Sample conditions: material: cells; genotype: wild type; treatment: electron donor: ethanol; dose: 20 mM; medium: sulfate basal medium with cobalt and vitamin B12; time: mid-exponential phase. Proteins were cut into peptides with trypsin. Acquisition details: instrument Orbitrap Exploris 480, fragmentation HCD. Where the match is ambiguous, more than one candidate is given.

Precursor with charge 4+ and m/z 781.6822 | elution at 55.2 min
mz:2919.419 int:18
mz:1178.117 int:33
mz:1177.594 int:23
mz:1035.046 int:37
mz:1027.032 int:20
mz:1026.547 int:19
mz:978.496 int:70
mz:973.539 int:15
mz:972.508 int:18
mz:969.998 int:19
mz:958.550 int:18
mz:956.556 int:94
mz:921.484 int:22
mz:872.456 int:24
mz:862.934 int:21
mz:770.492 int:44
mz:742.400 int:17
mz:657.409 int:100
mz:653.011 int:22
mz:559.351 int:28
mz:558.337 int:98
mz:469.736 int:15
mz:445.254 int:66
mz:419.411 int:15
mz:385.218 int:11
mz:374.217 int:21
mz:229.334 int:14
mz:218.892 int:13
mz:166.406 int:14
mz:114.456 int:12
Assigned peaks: 374.217 [y3]; 445.254 [y4]; 558.337 [y5]; 657.409 [y6]; 770.492 [y7]; 956.556 [y9]; 921.484 [b17(2+)]; 978.496 [b18(2+)]; 1035.046 [b19(2+)]; 742.400 [b21(3+)]; 1177.594 [b22(2+)]; 862.934 [b16-18(2+)]; 969.998 [b18-17(2+)]
Plausible peptides:
  EAMQSLRVDAGKLDDLVNLVGELVIAQAR (confidence 0.90)
Modified residues: none
Elemental formula: C134H231N39O44S
Source protein: Chemotaxis protein CheA (C3Y92_01645, A0A4V0YQE4)
Residues: 332-360
Measured neutral mass: 3122.700 Da
Residues whose order the peaks leave open: E1-V17, Q27-R29